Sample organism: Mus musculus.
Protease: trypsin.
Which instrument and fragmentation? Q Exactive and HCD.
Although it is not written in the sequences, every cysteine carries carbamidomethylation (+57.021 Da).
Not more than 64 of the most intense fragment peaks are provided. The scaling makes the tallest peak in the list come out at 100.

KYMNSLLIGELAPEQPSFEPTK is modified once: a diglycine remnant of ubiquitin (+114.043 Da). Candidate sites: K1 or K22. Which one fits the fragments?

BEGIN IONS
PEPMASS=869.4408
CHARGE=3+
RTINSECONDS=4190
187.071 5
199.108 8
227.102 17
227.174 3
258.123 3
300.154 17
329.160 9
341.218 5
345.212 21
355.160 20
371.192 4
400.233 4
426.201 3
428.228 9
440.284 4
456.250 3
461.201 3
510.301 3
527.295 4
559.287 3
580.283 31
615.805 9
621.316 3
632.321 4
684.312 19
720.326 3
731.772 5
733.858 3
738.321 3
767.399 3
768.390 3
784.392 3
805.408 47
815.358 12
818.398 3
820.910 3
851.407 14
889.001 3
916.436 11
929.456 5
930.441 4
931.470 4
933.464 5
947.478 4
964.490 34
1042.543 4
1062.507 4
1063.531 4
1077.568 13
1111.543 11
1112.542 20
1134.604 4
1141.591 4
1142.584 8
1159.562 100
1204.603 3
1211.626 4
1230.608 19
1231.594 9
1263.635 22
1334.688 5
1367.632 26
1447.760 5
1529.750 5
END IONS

The modification is assigned to K1: K[+114.0429]YMNSLLIGELAPEQPSFEPTK. The ion evidence from y7 at 805.408, b7 at 964.490 and y10 at 1159.562 matches a modified K1 and not a modification on K22.

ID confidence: confident
Marked peaks:
- y3, 345.212
- y5, 621.316
- y7, 805.408
- y8, 933.464
- y9, 1062.507
- y10, 1159.562
- y10^2, 580.283
- y11, 1230.608
- y11^2, 615.805
- y14, 1529.750
- b5, 738.321
- b6, 851.407
- b6^2, 426.201
- b7, 964.490
- b8, 1077.568
- b9, 1134.604
- b10, 1263.635
- b10^2, 632.321
- b12, 1447.760
- y4-H2O, 456.250
- y8-NH3, 916.436
- b9-NH3^2, 559.287
- internal GE, 187.071
- internal PT, 199.108
- internal PE, 227.102
- internal LL, 227.174
- internal IGE, 300.154
- internal PEQ, 355.160
- internal GELA, 371.192
- internal PSFE, 461.201